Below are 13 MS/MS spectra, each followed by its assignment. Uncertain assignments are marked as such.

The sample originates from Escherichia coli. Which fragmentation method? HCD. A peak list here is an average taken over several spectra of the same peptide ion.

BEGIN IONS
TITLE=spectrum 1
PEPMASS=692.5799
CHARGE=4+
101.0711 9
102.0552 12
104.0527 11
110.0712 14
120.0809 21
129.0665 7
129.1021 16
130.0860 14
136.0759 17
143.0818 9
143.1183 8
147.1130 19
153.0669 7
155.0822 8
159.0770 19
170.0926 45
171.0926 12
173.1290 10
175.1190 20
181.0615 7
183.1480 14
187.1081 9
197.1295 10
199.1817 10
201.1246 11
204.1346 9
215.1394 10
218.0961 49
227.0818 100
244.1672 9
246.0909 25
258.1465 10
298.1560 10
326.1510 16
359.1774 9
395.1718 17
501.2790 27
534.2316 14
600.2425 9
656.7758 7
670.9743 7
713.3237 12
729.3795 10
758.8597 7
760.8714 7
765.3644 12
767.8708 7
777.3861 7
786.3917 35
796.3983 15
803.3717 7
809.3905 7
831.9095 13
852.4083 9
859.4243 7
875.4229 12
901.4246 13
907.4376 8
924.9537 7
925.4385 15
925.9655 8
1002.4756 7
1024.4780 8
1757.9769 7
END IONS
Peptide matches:
1. NMITGAAQMDGAILVVAATDGPMPQTR plus a potassium ion in place of a proton (+37.956 Da), site not determined (confidence 90%)
Peaks accounted for: 101.0711 [imm Q]; 104.0527 [imm M]; 175.1190 [y1]; 218.0961 [a2]; 246.0909 [b2]; 326.1510 [int(PMP)]; 359.1774 [b3]; 501.2790 [y4]; 729.3795 [y6]; 786.3917 [y7]; 901.4246 [y8]; 925.4385 [y18++]; 1002.4756 [y9]

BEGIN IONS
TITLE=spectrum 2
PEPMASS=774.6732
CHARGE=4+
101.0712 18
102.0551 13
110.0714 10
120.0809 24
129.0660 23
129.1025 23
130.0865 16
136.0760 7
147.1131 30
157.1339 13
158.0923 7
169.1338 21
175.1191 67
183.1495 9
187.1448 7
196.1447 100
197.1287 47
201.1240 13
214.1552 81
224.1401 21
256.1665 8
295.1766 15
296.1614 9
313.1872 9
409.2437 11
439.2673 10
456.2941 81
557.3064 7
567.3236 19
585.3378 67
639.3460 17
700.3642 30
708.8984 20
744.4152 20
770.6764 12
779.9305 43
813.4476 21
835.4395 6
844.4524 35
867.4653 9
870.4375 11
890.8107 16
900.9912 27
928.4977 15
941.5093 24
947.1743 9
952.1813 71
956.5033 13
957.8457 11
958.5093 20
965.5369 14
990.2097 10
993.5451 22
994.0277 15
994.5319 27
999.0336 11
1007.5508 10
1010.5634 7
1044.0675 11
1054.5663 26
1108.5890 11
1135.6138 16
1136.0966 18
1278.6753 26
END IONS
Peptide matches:
1. QIALALRDEVADLEAAGIGIIQIDEPALR + a sodium ion in place of a proton (+21.982 Da) (site open) (confidence 99%)
From protein: 5-methyltetrahydropteroyltriglutamate--homocysteine methyltransferase (metE, P25665)
Peaks accounted for: 101.0712 [a1]; 102.0551 [imm E]; 129.0660 [int(AG)]; 158.0923 [y1-NH3]; 175.1191 [y1]; 214.1552 [a2]; 224.1401 [b2-H2O]; 256.1665 [int(ALA)]; 295.1766 [b3-H2O]; 296.1614 [b3-NH3]; 313.1872 [b3]; 409.2437 [b4-NH3]; 439.2673 [y4-NH3]; 456.2941 [y4]; 567.3236 [y5-H2O]; 585.3378 [y5]; 639.3460 [b12-H2O++]; 708.8984 [y13++]; 744.4152 [y14++]; 779.9305 [y15++]; 835.4395 [y7]; 844.4524 [y16++]; 890.8107 [y25+++]; 900.9912 [y17++]; 928.4977 [y26+++]; 952.1813 [y27+++]; 958.5093 [y18++]; 993.5451 [b9-NH3]; 994.0277 [y19++]; 994.5319 [y19++ isotope]; 1010.5634 [b9]; 1278.6753 [b12-NH3]

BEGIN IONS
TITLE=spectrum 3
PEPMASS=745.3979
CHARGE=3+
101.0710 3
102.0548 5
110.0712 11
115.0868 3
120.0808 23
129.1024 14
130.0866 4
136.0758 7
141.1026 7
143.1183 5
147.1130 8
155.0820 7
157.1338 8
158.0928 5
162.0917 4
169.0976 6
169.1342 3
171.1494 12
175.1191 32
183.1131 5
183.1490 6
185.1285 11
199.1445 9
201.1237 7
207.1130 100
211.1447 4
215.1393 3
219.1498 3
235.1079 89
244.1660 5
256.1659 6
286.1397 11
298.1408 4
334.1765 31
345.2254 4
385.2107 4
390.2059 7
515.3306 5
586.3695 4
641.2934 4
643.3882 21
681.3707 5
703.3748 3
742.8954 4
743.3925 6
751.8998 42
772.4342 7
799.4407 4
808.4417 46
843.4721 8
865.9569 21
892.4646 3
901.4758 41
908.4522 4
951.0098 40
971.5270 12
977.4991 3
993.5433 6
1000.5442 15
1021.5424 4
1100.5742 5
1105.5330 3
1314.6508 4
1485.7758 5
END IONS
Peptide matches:
1. SFVVADIPGLIEGAAEGAGLGIR, carrying a sodium ion in place of a proton (+21.982 Da) at an undetermined site (confidence 99%)
From protein: GTPase ObgE/CgtA (obgE, P42641)
Peaks accounted for: 102.0548 [imm E]; 120.0808 [imm F]; 155.0820 [int(PG)]; 158.0928 [y1-NH3]; 171.1494 [int(VV-CO)]; 175.1191 [y1]; 183.1490 [int(IP-CO)]; 199.1445 [int(VV)]; 207.1130 [a2]; 211.1447 [int(IP)]; 235.1079 [b2]; 286.1397 [int(VAD)]; 334.1765 [b3]; 345.2254 [y3]; 385.2107 [int(VVAD)]; 515.3306 [y5]; 586.3695 [y6]; 643.3882 [y7]; 703.3748 [y15++]; 742.8954 [y16-H2O++]; 743.3925 [y16-NH3++]; 751.8998 [y16++]; 799.4407 [y17-H2O++]; 808.4417 [y17++]; 865.9569 [y18++]; 892.4646 [y19-H2O++]; 901.4758 [y19++]; 951.0098 [y20++]; 1000.5442 [y21++]; 1105.5330 [y12-NH3]; 1485.7758 [y16-NH3]

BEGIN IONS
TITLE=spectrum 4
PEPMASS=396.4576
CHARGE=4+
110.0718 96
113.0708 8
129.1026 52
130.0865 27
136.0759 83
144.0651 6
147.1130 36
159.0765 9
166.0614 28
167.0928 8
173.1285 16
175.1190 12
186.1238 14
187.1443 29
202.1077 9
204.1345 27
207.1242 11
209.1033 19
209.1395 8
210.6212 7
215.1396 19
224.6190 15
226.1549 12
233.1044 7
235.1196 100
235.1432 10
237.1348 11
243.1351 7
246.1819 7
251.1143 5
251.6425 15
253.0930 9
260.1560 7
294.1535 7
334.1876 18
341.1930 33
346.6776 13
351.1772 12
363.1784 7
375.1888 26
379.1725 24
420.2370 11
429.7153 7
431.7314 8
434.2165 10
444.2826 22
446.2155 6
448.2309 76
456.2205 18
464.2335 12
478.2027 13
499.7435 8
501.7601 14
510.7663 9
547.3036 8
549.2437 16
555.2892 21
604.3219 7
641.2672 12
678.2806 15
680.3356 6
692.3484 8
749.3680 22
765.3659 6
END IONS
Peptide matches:
1. PHVNVGT[Oxidation]IGHVDHGK (confidence 99%)
Theoretical neutral mass: 1581.8012 Da
Intensity explained: 58%
Bond coverage: 13 of 14
Peaks accounted for: 110.0718 [imm H]; 129.1026 [y1-H2O]; 130.0865 [y1-NH3]; 147.1130 [y1]; 186.1238 [y2-H2O]; 204.1345 [y2]; 207.1242 [a2]; 209.1395 [int(HV-CO)]; 224.6190 [b4++]; 235.1196 [b2]; 237.1348 [int(HV)]; 253.0930 [int(DH)]; 294.1535 [b6-NH3++]; 334.1876 [b3]; 341.1930 [y3]; 346.6776 [y6++]; 351.1772 [int(HVN)]; 375.1888 [y7++]; 420.2370 [a4]; 431.7314 [y8++]; 448.2309 [b4]; 456.2205 [y4]; 547.3036 [b5]; 555.2892 [y5]; 604.3219 [b6]; 692.3484 [y6]; 749.3680 [y7]

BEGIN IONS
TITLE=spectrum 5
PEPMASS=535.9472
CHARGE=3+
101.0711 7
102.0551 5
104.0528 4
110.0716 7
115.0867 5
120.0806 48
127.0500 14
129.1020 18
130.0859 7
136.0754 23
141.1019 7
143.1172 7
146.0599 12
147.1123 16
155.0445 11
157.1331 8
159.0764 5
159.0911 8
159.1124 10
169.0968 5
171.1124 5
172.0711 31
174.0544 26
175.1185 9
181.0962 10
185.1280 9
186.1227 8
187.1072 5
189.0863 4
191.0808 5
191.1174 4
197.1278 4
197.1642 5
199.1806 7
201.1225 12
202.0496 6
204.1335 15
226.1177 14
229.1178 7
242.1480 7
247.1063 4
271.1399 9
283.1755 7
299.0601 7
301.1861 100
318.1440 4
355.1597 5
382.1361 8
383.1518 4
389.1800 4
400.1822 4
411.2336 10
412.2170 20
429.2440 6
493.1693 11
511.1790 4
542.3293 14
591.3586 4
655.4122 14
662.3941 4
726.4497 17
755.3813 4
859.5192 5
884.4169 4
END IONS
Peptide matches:
1. GNVEYWV[Dioxidation]ALIQPGK (confidence 99%)
Theoretical neutral mass: 1604.8199 Da
Intensity explained: 61%
Bond coverage: 10 of 13
From protein: Large ribosomal subunit protein uL16 (rplP, P0ADY7)
Peaks accounted for: 101.0711 [imm Q]; 102.0551 [imm E]; 129.1020 [y1-H2O]; 130.0859 [y1-NH3]; 136.0754 [imm Y]; 147.1123 [y1]; 155.0445 [b2-NH3]; 157.1331 [int(AL-CO)]; 159.0911 [imm W]; 172.0711 [b2]; 185.1280 [int(AL)]; 186.1227 [y2-H2O]; 187.1072 [y2-NH3]; 201.1225 [int(VE-CO)]; 204.1335 [y2]; 226.1177 [int(QP)]; 229.1178 [int(VE)]; 242.1480 [int(IQ)]; 271.1399 [b3]; 283.1755 [y3-H2O]; 301.1861 [y3]; 318.1440 [int(WV[Dioxidation])]; 383.1518 [b4-NH3]; 389.1800 [int(WV[Dioxidation]A)]; 400.1822 [b4]; 411.2336 [y4-H2O]; 412.2170 [y4-NH3]; 429.2440 [y4]; 542.3293 [y5]; 655.4122 [y6]; 726.4497 [y7]

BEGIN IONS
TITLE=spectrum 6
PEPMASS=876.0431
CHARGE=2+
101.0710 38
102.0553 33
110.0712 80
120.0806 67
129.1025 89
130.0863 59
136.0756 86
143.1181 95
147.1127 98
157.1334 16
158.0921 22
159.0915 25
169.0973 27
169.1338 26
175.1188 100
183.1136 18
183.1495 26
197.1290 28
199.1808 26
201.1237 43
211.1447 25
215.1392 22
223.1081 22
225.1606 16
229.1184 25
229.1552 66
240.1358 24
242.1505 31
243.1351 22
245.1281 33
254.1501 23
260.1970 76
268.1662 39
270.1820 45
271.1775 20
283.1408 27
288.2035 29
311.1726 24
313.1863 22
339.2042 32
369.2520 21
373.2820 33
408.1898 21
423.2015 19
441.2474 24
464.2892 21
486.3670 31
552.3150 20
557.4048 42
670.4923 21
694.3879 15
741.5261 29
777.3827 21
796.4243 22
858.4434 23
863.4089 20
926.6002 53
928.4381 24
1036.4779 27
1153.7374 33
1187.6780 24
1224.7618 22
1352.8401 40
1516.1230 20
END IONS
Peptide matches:
1. VAVL[Oxidation]GAAGGIGQALALLLK (confidence 99%)
Theoretical neutral mass: 1750.0717 Da
Intensity explained: 38%
Bond coverage: 12 of 18
From protein: Malate dehydrogenase (mdh, P61889)
Peaks accounted for: 101.0710 [imm Q]; 129.1025 [y1-H2O]; 130.0863 [y1-NH3]; 143.1181 [a2]; 147.1127 [y1]; 260.1970 [y2]; 270.1820 [b3]; 313.1863 [int(QAL)]; 369.2520 [int(ALAL)]; 373.2820 [y3]; 486.3670 [y4]; 557.4048 [y5]; 670.4923 [y6]; 694.3879 [b9-H2O]; 741.5261 [y7]; 926.6002 [y9]; 1153.7374 [y12]; 1224.7618 [y13]; 1352.8401 [y15]

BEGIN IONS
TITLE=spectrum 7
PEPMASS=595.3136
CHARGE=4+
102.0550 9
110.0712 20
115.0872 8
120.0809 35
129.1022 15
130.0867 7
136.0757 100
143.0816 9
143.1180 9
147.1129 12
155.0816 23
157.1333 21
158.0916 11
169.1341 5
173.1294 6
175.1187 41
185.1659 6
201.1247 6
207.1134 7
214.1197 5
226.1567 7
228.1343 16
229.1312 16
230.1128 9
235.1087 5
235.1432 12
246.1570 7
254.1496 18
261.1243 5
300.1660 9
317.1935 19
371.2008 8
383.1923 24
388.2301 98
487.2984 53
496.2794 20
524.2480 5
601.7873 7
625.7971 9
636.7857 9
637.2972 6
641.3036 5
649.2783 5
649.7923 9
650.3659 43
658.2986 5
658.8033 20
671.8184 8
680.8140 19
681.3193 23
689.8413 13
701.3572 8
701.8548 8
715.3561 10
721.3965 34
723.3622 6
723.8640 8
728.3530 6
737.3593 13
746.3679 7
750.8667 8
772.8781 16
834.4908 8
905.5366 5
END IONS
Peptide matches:
1. PGVELVEPTSGNTGIALAYVAAAR with a sodium ion in place of a proton (+21.982 Da) (unlocalised) (confidence 99%)
From protein: Cysteine synthase A (cysK, P0ABK5)
Peaks accounted for: 102.0550 [imm E]; 115.0872 [int(AA-CO)]; 136.0757 [imm Y]; 143.0816 [int(AA)]; 155.0816 [b2]; 158.0916 [y1-NH3]; 175.1187 [y1]; 207.1134 [int(AY-CO)]; 214.1197 [int(AAA)]; 226.1567 [a3]; 229.1312 [y2-NH3]; 235.1087 [int(AY)]; 246.1570 [y2]; 254.1496 [b3]; 300.1660 [y3-NH3]; 317.1935 [y3]; 371.2008 [y4-NH3]; 383.1923 [b4]; 388.2301 [y4]; 487.2984 [y5]; 496.2794 [b5]; 650.3659 [y6]; 721.3965 [y7]; 728.3530 [b7-H2O]; 746.3679 [b7]; 834.4908 [y8]

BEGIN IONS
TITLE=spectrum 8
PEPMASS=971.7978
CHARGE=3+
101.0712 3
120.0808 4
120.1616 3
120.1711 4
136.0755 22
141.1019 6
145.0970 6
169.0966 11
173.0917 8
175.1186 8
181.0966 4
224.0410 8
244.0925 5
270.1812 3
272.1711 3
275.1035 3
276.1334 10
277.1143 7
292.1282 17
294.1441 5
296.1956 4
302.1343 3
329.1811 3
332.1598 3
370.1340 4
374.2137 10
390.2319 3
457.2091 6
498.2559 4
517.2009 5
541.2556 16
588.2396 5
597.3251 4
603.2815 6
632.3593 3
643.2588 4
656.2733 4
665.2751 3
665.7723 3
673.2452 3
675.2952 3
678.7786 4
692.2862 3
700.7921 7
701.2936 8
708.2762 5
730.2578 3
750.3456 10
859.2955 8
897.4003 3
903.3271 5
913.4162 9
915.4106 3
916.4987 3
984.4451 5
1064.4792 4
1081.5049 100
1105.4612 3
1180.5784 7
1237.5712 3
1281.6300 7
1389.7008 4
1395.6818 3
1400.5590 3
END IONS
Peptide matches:
1. TAEDYLGE[Carboxy]PVTEAVITVPAYFNDAQR (confidence 40%)
2. TAEDYLGEPVTE[Carboxy]AVITVPAYFNDAQR (confidence 40%)
3. TAE[Carboxy]DYLGEPVTEAVITVPAYFNDAQR (confidence 5%)
From protein: Chaperone protein DnaK (dnaK, P0A6Y8)
Peaks accounted for, taking the likeliest candidate: 101.0712 [imm Q]; 120.0808 [imm F]; 136.0755 [imm Y]; 141.1019 [int(PA-CO)]; 145.0970 [a2]; 169.0966 [int(PA)]; 173.0917 [b2]; 175.1186 [y1]; 302.1343 [b3]; 332.1598 [int(PAY)]; 374.2137 [y3]; 457.2091 [y7++]; 498.2559 [int(PVTEA)]; 541.2556 [y9++]; 597.3251 [int(PVTEAV)]; 603.2815 [y5]; 675.2952 [b6-H2O]; 913.4162 [y7]; 984.4451 [y8]; 1064.4792 [y9-NH3]; 1081.5049 [y9]; 1180.5784 [y10]; 1281.6300 [y11]

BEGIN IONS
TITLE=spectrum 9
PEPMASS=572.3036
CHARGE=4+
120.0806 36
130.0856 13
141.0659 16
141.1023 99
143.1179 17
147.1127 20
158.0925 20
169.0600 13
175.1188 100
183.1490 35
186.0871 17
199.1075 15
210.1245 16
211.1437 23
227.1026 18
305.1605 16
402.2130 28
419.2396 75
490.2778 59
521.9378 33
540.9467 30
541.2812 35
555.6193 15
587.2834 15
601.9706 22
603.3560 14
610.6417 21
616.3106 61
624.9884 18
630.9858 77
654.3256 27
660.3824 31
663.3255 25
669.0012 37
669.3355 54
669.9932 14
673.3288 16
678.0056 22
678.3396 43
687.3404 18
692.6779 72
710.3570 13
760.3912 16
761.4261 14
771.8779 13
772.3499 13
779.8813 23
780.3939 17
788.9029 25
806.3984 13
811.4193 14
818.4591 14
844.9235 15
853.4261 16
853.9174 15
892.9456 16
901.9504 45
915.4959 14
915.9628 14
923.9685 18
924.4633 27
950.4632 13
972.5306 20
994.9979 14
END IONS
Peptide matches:
1. LPANPETPVIM[Oxidation]IGPGTGIAPFR + a sodium ion in place of a proton (+21.982 Da) (site open) (confidence 85%)
From protein: Sulfite reductase [NADPH] flavoprotein alpha-component (cysJ, P38038)
Peaks accounted for: 120.0806 [imm F]; 158.0925 [y1-NH3]; 175.1188 [y1]; 183.1490 [a2]; 210.1245 [y3++]; 211.1437 [b2]; 305.1605 [y2-NH3]; 402.2130 [y3-NH3]; 419.2396 [y3]; 490.2778 [y4]; 603.3560 [y5]; 660.3824 [y6]; 761.4261 [y7]; 818.4591 [y8]; 915.4959 [y9]; 924.4633 [b9-NH3]; 972.5306 [y10]

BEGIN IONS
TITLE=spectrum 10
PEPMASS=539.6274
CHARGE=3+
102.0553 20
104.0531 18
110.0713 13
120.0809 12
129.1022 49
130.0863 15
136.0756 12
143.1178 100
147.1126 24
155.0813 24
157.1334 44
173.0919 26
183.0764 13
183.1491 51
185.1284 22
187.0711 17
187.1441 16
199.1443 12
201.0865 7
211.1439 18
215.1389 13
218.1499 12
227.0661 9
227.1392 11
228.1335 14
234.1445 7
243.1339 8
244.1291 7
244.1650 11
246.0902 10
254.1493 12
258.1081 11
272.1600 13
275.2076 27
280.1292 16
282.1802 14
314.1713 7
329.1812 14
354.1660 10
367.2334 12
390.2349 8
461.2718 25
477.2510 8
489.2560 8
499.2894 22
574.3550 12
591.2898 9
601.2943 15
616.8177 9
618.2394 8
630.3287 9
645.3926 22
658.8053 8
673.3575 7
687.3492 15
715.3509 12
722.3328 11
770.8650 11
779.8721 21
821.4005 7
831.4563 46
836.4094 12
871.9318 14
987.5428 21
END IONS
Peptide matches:
1. [Carbamidomethyl]-ITLNMGVGEAIADKK (confidence 99%)
Theoretical neutral mass: 1615.8603 Da
Intensity explained: 66%
Bond coverage: 12 of 14
From protein: Large ribosomal subunit protein uL5 (rplE, P62399)
Peaks accounted for: 102.0553 [imm E]; 104.0531 [imm M]; 129.1022 [y1-H2O]; 130.0863 [y1-NH3]; 143.1178 [a1]; 147.1126 [y1]; 157.1334 [int(AI-CO)]; 173.0919 [int(EA-CO)]; 183.0764 [int(EA-H2O)]; 185.1284 [int(AI)]; 187.0711 [int(GE)]; 187.1441 [int(TL-CO)]; 201.0865 [int(EA)]; 215.1389 [int(TL)]; 228.1335 [int(LN)]; 244.1291 [int(DK)]; 244.1650 [a2]; 246.0902 [int(NM)]; 254.1493 [b2-H2O]; 258.1081 [int(GEA)]; 272.1600 [b2]; 275.2076 [y2]; 314.1713 [int(EAI)]; 329.1812 [int(TLN)]; 367.2334 [b3-H2O]; 390.2349 [y3]; 461.2718 [y4]; 499.2894 [b4]; 574.3550 [y5]; 616.8177 [y12++]; 630.3287 [b5]; 645.3926 [y6]; 673.3575 [y13++]; 687.3492 [b6]; 831.4563 [y8]; 987.5428 [y10]

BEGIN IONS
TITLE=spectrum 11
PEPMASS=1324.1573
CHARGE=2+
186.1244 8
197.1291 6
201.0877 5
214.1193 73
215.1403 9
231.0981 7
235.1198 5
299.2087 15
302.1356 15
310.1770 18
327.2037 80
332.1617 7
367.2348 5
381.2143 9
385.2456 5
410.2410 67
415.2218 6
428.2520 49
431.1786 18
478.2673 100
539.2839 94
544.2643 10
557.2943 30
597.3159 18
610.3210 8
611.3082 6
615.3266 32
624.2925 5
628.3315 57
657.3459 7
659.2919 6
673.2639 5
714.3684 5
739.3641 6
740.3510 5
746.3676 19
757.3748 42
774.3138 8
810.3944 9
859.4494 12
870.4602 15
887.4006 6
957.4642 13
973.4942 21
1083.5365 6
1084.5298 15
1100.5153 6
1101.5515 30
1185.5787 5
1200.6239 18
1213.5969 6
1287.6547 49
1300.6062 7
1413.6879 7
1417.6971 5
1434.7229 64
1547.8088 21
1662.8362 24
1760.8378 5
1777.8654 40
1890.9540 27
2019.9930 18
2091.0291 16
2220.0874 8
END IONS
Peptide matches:
1. [Carbamyl]-GLLTEAELDDIFSVQNLMHPAYK (confidence 99%)
Theoretical neutral mass: 2646.3000 Da
Intensity explained: 90%
Bond coverage: 20 of 22
From protein: Aspartate ammonia-lyase (aspA, P0AC38)
Peaks accounted for: 186.1244 [a2]; 197.1291 [int(LT-H2O)]; 201.0877 [int(EA)]; 214.1193 [b2]; 215.1403 [int(LT)]; 231.0981 [int(TE)]; 235.1198 [int(HP)]; 299.2087 [a3]; 302.1356 [int(TEA)]; 310.1770 [y2]; 327.2037 [b3]; 332.1617 [int(PAY)]; 381.2143 [y3]; 410.2410 [b4-H2O]; 415.2218 [int(LTEA)]; 428.2520 [b4]; 431.1786 [int(TEAE)]; 478.2673 [y4]; 539.2839 [b5-H2O]; 557.2943 [b5]; 610.3210 [b6-H2O]; 615.3266 [y5]; 628.3315 [b6]; 739.3641 [b7-H2O]; 746.3676 [y6]; 757.3748 [b7]; 859.4494 [y7]; 870.4602 [b8]; 973.4942 [y8]; 1084.5298 [y9-NH3]; 1100.5153 [b10]; 1101.5515 [y9]; 1200.6239 [y10]; 1213.5969 [b11]; 1287.6547 [y11]; 1417.6971 [y12-NH3]; 1434.7229 [y12]; 1547.8088 [y13]; 1662.8362 [y14]; 1760.8378 [y15-NH3]; 1777.8654 [y15]; 1890.9540 [y16]; 2019.9930 [y17]; 2091.0291 [y18]; 2220.0874 [y19]

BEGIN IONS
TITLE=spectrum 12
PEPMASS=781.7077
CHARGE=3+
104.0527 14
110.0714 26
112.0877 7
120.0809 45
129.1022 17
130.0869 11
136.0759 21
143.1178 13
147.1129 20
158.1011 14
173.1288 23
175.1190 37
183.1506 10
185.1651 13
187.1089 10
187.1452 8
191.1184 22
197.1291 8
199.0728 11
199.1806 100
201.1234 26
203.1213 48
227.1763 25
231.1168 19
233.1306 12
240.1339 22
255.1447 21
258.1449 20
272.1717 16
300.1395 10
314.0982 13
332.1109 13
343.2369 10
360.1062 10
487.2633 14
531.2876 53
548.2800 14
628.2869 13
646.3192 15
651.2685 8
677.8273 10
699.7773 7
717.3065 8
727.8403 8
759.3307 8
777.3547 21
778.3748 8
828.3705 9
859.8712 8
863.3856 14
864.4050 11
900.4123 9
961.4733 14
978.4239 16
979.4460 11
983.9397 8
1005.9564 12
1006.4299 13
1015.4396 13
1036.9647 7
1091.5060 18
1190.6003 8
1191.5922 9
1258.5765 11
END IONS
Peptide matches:
1. IIGIDLGTTNSC[Carbamidomethyl]VAIMDGTTPR plus a potassium ion in place of a proton (+37.956 Da), site not determined (confidence 90%)
From protein: Chaperone protein DnaK (dnaK, P0A6Y8)
Peaks accounted for: 104.0527 [imm M]; 112.0877 [imm R-NH3]; 175.1190 [y1]; 199.1806 [a2]; 227.1763 [b2]; 255.1447 [y2-NH3]; 272.1717 [y2]; 531.2876 [y5]; 646.3192 [y6]; 777.3547 [y7]; 961.4733 [y9]

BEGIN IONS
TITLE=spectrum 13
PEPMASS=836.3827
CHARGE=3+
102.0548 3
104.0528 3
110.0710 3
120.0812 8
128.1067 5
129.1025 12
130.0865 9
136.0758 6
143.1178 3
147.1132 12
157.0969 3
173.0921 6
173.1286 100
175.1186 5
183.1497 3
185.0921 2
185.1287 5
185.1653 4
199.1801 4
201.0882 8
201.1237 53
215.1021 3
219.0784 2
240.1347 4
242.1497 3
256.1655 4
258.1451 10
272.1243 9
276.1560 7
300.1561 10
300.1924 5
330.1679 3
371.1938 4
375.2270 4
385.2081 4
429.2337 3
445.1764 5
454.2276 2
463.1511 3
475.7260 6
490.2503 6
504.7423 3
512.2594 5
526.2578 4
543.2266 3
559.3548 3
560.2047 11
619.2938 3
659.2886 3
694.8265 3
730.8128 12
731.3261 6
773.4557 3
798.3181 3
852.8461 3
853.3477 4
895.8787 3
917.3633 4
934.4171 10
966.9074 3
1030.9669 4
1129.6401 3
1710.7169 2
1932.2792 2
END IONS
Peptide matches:
1. SIVEAALLDTMYDLPSMEDVEK and a potassium ion in place of a proton (+37.956 Da), position not fixed by the fragments (confidence 90%)
From protein: ATP-dependent Clp protease ATP-binding subunit ClpX (clpX, P0A6H1)
Peaks accounted for: 102.0548 [imm E]; 104.0528 [imm M]; 129.1025 [y1-H2O]; 130.0865 [y1-NH3]; 136.0758 [imm Y]; 147.1132 [y1]; 157.0969 [int(PS-CO)]; 173.0921 [int(EA-CO)]; 173.1286 [a2]; 185.0921 [int(PS)]; 185.1287 [int(AL)]; 201.0882 [int(EA)]; 201.1237 [b2]; 215.1021 [int(DV)]; 219.0784 [int(SM)]; 256.1655 [int(AAL)]; 258.1451 [y2-H2O]; 272.1243 [int(EAA)]; 276.1560 [y2]; 300.1561 [int(VEA)]; 300.1924 [b3]; 371.1938 [int(VEAA)]; 375.2270 [y3]; 385.2081 [int(EAAL)]; 429.2337 [b4]; 445.1764 [int(PSME)]; 463.1511 [int(SMED)]; 490.2503 [y4]; 560.2047 [int(PSMED)]; 619.2938 [y5]; 934.4171 [y8]; 1030.9669 [y18-H2O++]